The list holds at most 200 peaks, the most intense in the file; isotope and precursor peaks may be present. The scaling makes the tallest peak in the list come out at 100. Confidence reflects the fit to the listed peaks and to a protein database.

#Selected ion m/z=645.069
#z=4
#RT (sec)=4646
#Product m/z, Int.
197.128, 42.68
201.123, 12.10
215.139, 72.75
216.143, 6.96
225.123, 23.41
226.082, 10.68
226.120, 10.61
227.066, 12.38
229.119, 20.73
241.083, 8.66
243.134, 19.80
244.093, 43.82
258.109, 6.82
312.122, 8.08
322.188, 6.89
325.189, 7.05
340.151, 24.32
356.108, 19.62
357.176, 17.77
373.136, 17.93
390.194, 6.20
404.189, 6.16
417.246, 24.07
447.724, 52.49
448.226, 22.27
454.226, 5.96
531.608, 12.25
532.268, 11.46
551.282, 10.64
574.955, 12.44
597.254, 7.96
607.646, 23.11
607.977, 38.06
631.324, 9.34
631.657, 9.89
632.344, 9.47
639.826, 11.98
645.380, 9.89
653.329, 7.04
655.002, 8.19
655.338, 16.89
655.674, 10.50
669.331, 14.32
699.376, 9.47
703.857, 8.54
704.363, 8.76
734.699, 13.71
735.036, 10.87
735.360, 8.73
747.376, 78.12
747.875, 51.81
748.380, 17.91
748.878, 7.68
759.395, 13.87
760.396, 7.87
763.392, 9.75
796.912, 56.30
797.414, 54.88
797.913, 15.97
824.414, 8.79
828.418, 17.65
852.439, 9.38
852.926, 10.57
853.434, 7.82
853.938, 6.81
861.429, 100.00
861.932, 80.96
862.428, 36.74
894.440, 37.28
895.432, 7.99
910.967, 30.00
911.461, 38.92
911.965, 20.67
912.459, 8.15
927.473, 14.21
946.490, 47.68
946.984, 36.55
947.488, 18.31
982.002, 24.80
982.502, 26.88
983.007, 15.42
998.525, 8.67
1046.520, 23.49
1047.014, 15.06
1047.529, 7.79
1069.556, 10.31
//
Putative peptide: EIDQEAAVEVSQLRDPQHDLER (prob. 0.99)
Mods: none
Elemental formula: C107H173N33O41
Calculated mass: 2576.2467 Da
Matched intensity: 81%
Cleavages seen: 14 of 21
Taxon: Bos taurus
Neutral mass: 2576.247 Da
Peak labels:
417.246	y3
532.268	y4
669.331	y5
894.440	y7
447.724	y7(2+)
639.826	y10(2+)
703.857	y11(2+)
747.376	y12(2+)
796.912	y13(2+)
531.608	y13(3+)
861.429	y14(2+)
910.967	y15(2+)
607.646	y15(3+)
946.490	y16(2+)
631.324	y16(3+)
982.002	y17(2+)
655.002	y17(3+)
1046.520	y18(2+)
243.134	b2
390.194	y6-H2O(2+)
852.926	y14-NH3(2+)
225.123	b2-H2O
340.151	b3-H2O
597.254	b5-H2O
215.139	a2
201.123	int(ID-CO)
226.120	int(PQ)
229.119	int(ID)
244.093	int(DQ)
258.109	int(QE)
357.176	int(IDQ)
373.136	int(DQE)
216.143	a2+i
448.226	y7(2+)+i
607.977	y15(3+)+i
631.657	y16(3+)+i
655.338	y17(3+)+i
655.674	y17(3+)+2i
704.363	y11(2+)+i
747.875	y12(2+)+i
748.380	y12(2+)+2i
748.878	y12(2+)+3i
797.414	y13(2+)+i
797.913	y13(2+)+2i
853.434	y14-NH3(2+)+i
853.938	y14-NH3(2+)+2i
861.932	y14(2+)+i
862.428	y14(2+)+2i
911.461	y15(2+)+i
911.965	y15(2+)+2i
912.459	y15(2+)+3i
946.984	y16(2+)+i
947.488	y16(2+)+2i
982.502	y17(2+)+i
983.007	y17(2+)+2i
1047.014	y18(2+)+i

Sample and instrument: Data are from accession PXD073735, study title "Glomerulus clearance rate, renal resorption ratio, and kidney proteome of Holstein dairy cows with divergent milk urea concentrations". Sample: Bos taurus. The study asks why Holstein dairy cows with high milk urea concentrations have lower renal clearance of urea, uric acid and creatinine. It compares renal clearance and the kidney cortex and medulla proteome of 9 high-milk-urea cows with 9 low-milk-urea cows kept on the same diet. Experimental condition: strain: German Holstein; material: kidney cortex and medulla; medium: total mixed ration, 15% crude protein. The protease used was trypsin. These spectra were measured on Q Exactive HF.